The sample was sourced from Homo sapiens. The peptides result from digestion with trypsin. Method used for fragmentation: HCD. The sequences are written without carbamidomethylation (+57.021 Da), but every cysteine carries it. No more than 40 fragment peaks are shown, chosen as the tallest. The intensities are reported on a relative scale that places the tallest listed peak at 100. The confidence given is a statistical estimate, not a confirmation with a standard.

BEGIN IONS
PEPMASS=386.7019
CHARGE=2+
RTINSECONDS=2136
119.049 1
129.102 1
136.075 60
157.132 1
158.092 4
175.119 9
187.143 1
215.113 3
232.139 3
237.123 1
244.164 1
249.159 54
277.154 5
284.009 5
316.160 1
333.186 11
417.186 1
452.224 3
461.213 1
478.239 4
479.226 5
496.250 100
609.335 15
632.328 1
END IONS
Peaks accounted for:
175.119 y(1) +R
232.139 y(2) +G
333.186 y(3) +T
496.250 y(4) +Y
609.335 y(5) +I
277.154 b(2) +YI
158.092 y(1)-17
215.113 y(2)-17
316.160 y(3)-17
478.239 y(4)-18
479.226 y(4)-17
249.159 a(2)
136.075 imm Y
Best candidate: YIYTGR [0.50]; alternatively YLYTGR [0.50]
I/L variants: identical fragment masses.
Neutral mass: 771.389 Da